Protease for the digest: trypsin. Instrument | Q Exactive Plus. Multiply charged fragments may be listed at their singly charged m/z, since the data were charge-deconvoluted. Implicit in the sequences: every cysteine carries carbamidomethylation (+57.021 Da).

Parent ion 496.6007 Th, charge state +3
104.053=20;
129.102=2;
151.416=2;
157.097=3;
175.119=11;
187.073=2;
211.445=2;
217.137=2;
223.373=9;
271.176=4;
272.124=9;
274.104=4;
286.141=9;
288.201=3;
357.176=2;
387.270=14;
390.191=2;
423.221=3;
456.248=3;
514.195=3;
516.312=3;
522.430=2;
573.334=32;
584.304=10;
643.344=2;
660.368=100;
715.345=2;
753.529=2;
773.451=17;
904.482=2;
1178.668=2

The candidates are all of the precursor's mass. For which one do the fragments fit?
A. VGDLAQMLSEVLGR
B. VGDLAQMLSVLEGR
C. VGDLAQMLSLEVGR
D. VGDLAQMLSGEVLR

D

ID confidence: 99%
Assignments:
mz,ion
175.119,y1
288.201,y2
387.270,y3
516.312,y4
573.334,y5
660.368,y6
773.451,y7
904.482,y8
157.097,b2
272.124,b3
456.248,b5
584.304,b6
715.345,b7
271.176,y2-NH3
643.344,y6-NH3
129.102,a2
187.073,int GE
274.104,int SGE
286.141,int GDL
357.176,int GDLA
104.053,imm(M)